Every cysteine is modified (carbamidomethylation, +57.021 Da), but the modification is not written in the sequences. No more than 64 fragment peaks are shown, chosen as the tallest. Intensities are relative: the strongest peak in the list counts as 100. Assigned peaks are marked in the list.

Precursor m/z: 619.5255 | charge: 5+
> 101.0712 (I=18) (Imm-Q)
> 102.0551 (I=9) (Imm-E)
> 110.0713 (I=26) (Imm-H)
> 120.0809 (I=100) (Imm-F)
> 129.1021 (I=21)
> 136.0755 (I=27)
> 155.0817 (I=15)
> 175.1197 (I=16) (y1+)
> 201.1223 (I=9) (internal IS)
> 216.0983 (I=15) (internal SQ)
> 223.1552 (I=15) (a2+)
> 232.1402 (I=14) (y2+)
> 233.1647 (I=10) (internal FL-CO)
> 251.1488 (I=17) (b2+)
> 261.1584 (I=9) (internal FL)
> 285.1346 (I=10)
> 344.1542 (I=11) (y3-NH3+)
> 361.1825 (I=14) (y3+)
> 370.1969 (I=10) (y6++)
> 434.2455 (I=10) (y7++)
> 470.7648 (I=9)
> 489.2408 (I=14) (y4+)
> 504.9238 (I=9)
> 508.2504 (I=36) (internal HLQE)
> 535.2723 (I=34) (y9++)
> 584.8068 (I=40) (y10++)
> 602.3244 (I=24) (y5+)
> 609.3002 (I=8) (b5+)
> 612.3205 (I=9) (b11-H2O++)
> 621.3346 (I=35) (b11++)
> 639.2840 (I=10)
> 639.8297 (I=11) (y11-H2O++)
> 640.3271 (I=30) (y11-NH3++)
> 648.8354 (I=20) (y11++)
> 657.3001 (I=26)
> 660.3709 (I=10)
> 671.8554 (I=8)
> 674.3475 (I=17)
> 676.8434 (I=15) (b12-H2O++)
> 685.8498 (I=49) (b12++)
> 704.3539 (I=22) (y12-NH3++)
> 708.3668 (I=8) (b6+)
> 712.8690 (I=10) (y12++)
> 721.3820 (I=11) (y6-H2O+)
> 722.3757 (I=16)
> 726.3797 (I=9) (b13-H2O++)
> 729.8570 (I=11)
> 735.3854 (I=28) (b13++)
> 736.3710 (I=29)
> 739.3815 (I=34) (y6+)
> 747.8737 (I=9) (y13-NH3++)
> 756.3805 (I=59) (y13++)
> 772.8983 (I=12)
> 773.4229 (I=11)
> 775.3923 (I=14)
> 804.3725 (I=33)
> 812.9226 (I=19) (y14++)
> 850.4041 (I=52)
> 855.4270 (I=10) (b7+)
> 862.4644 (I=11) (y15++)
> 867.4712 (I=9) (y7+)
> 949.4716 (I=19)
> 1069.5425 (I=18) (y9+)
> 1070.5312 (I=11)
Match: HIDDKVFLTTAEVISQQVSDKHLQEGR
Confidence in the match: 99%
Next best: none
Modifications: none
Calculated mass: 3092.5891 Da
Cleavages seen: 19 of 26
Source protein: NADP-dependent malic enzyme (Me1, P06801)
Residues: 472-498
Protein's organism: Mus musculus
Neutral mass: 3092.591 Da

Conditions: In terms of species, the sample is from Mus musculus. The enzyme used for digestion was trypsin.